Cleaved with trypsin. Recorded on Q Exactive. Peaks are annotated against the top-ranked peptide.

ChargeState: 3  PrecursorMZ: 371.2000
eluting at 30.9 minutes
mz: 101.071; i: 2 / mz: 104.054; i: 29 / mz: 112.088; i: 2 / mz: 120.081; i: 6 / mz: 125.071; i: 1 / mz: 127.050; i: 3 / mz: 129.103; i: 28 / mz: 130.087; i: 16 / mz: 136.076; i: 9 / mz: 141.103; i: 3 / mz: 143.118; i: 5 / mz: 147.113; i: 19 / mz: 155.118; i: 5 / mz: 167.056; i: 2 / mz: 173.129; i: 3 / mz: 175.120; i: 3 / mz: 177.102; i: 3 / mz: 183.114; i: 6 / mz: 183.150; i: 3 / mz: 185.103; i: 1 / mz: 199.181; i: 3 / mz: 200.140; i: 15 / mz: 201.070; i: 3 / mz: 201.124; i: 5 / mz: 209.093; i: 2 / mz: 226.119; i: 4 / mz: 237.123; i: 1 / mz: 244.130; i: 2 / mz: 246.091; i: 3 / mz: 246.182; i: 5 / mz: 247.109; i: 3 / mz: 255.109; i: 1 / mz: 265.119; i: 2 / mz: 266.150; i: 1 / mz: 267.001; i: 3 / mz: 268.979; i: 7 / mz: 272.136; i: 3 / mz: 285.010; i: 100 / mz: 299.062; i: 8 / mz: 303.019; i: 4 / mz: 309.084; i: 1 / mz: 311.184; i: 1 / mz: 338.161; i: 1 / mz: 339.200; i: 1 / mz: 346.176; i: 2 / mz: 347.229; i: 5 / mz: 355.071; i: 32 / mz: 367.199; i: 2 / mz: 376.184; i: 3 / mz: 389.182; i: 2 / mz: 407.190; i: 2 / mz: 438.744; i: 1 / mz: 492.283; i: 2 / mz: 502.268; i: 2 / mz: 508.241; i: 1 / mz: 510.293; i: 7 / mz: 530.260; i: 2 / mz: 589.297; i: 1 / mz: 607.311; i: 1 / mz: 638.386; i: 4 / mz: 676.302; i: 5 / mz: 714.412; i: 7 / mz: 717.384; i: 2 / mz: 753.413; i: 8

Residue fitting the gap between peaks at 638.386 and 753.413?
Subtraction gives 115.027, which matches the residue mass of aspartate (D) (115.027).

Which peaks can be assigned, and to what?
imm M (104.054), y1-H2O (129.103), y1 (147.113), y1-NH3 (130.087), imm Y (136.076), y6 (753.413), y4 (510.293), y2 (246.182), y3 (347.229), y5 (638.386), b2 (246.091), y4-H2O (492.283), internal DKY (407.190), internal DKYT (508.241), y5-NH3²⁺ (311.184)

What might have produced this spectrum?
MNIDKYTVK
How sure: 99%

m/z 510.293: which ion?
That peak, m/z 510.293, is y4: the last 4 residues (YTVK), charge 1+.

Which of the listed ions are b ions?
b2.